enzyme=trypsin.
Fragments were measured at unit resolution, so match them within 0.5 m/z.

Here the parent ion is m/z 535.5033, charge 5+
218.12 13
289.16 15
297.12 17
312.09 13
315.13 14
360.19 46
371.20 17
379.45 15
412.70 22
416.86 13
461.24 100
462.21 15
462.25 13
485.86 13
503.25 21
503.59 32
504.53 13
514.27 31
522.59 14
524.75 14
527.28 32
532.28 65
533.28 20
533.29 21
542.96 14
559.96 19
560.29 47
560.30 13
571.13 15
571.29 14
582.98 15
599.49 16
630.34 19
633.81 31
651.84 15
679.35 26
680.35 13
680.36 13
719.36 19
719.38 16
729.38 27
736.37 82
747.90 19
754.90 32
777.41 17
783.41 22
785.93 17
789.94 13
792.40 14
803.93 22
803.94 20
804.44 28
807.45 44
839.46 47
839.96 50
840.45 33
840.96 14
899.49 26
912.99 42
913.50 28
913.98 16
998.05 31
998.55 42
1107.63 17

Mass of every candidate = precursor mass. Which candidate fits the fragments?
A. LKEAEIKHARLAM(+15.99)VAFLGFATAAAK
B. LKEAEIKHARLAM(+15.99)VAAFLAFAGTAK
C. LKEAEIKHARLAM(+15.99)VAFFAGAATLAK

Select A (LKEAEIKHARLAM(+15.99)VAFLGFATAAAK).

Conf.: firm
Interpreted peaks: [(218.12, "y2"), (289.16, "y3"), (360.19, "y4"), (461.24, "y5"), (532.28, "y6"), (679.35, "y7"), (736.37, "y8"), (371.20, "b3"), (571.29, "b5"), (754.90, "b13^2"), (503.59, "b13^3"), (804.44, "b14^2"), (839.96, "b15^2"), (560.29, "b15^3"), (912.99, "b16^2"), (998.55, "b18^2"), (514.27, "y6-H2O"), (719.36, "y8-NH3"), (462.21, "y5 13C"), (533.28, "y6 13C"), (680.35, "y7 13C")]